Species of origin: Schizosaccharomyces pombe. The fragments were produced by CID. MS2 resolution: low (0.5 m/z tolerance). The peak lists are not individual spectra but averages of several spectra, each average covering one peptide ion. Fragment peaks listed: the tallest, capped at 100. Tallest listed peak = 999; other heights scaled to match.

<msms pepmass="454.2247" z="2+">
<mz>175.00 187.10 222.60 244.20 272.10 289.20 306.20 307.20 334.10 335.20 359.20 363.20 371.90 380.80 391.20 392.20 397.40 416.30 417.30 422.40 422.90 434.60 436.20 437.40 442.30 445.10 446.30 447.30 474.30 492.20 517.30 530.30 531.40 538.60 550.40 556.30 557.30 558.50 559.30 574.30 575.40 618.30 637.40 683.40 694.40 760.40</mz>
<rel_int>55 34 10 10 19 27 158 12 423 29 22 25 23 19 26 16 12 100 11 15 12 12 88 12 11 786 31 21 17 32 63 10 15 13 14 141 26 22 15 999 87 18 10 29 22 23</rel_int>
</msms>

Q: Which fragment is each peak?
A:
175.00  y1+
359.20  y3+
416.30  y4+
517.30  y5+
574.30  y6+
760.40  y7+
334.10  b2+
391.20  b3+
492.20  b4+
556.30  y6-H2O+
306.20  a2+
363.20  a3+
445.10  precursor-H2O++
417.30  y4+ M+1
575.40  y6+ M+1

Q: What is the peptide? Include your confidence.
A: FWGTGSPR
Posterior probability: 0.90

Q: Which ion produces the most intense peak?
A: m/z 574.30 is labelled y6+, which refers to the last 6 residues (GTGSPR), charge 1+.

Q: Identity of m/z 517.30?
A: The signal at m/z 517.30 is annotated y5+: the last 5 residues (TGSPR), charge 1+.